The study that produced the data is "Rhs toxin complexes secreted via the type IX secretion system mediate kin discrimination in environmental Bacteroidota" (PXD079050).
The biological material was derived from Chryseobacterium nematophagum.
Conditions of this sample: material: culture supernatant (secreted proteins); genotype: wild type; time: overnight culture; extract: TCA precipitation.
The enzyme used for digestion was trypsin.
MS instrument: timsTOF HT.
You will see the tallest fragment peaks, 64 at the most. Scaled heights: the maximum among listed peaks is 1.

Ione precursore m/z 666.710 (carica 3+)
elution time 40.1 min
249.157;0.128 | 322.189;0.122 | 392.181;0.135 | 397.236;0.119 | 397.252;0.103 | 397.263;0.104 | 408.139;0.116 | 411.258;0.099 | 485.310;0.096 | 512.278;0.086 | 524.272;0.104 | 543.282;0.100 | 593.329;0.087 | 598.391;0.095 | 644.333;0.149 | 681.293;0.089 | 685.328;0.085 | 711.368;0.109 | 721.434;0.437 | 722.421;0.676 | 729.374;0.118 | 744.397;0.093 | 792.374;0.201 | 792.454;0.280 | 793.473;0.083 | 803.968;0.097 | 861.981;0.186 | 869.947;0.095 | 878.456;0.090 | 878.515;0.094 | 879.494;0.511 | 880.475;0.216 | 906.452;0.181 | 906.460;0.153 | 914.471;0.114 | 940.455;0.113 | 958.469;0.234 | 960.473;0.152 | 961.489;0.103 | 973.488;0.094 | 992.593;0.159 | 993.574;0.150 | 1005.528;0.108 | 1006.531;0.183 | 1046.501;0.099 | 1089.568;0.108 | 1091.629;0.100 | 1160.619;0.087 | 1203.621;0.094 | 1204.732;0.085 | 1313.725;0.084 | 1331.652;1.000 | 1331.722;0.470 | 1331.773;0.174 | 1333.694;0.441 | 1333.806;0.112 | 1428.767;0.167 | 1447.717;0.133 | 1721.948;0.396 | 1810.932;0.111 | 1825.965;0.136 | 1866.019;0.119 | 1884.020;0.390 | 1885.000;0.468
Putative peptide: IYDESGKLVLSAPLNIHK selected as M+1 (confidence 0.60); or IYDESGKLVLSAPLN[Deamidated]IHK (confidence 0.25)
The extra dalton could be deamidation or an isotope peak.
Precursor neutral mass: 1997.108 Da (M+1 peak)
Peak annotations, assuming the first: 879.494 -> y8, 721.434 -> y6, 1884.020 -> y17, 1006.531 -> b9 iso1, 992.593 -> y9, 906.460 -> b8, 392.181 -> b3, 249.157 -> a2, 1866.019 -> y17-H2O, 408.139 -> int(YDE), 1005.528 -> b9, 397.252 -> y3, 878.456 -> a8, 1204.732 -> y11